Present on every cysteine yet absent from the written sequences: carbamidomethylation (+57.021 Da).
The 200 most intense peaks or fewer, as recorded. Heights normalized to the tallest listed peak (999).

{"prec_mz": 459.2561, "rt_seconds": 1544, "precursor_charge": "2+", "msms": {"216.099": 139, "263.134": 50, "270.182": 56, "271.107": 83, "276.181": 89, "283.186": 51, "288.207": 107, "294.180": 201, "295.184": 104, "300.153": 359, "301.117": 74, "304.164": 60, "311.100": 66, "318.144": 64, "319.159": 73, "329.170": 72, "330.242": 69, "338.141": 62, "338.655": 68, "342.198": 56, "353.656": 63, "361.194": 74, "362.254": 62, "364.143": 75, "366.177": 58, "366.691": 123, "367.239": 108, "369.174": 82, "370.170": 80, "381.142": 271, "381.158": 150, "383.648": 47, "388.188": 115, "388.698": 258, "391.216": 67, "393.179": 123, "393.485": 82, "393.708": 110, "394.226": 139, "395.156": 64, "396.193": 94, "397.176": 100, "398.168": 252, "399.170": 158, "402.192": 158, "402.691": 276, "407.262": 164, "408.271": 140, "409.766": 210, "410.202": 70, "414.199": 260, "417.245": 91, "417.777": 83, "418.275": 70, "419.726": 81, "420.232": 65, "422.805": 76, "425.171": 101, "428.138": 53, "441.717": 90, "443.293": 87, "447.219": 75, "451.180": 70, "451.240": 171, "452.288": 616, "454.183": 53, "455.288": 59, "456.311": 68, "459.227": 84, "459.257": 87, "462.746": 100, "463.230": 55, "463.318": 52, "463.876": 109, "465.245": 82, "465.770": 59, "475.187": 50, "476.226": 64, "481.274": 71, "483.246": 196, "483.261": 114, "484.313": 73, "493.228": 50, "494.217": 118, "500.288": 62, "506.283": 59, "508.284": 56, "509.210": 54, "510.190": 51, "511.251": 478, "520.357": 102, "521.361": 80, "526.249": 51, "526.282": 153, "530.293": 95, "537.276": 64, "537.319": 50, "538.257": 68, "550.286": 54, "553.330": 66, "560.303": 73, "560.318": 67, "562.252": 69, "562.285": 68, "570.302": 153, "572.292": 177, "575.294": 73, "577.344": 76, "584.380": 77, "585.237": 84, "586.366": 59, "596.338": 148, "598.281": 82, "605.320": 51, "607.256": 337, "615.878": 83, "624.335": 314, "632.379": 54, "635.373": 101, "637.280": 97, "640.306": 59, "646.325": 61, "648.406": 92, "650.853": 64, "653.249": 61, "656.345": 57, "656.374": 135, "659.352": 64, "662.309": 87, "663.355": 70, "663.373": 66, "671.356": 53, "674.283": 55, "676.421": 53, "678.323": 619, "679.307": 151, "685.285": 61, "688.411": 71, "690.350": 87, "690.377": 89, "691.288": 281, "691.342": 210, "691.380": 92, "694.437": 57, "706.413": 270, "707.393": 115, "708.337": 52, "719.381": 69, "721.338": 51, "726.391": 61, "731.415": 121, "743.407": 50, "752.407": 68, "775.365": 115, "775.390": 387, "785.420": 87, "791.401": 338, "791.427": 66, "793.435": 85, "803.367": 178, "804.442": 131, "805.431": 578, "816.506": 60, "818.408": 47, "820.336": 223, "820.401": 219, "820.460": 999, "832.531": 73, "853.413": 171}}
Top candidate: PNADLIFK (near certain)
Modifications: none
Formula: C43H68N10O12
Intensity explained: 21%
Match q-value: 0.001
Source protein: Regulator of nonsense transcripts 2 (Upf2, A2AT37)
Specificity: one end was not made by the enzyme
Residues the ladder does not order: F7-K8
Labelled peaks: 294.18 y2, 300.15 internal ADL, 370.17 a4, 381.14 b4-17, 398.17 b4, 407.26 y3, 414.20 internal NADL, 459.26 parent(2+), 494.22 b5-17, 511.25 b5, 520.36 y4, 596.34 a6, 624.34 b6, 635.37 y5, 688.41 y6-18, 706.41 y6, 820.46 y7

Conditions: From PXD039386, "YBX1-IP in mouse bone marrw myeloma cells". Organism of origin: Mus musculus. Proteins interacting with YBX1 were immunoprecipitated from total lysate of mouse bone marrow myeloma cells using a YBX1 antibody and identified by mass spectrometry. Proteins were proteolysed with trypsin. The measurements used Q Exactive HF as the mass spectrometer and CID for fragmentation.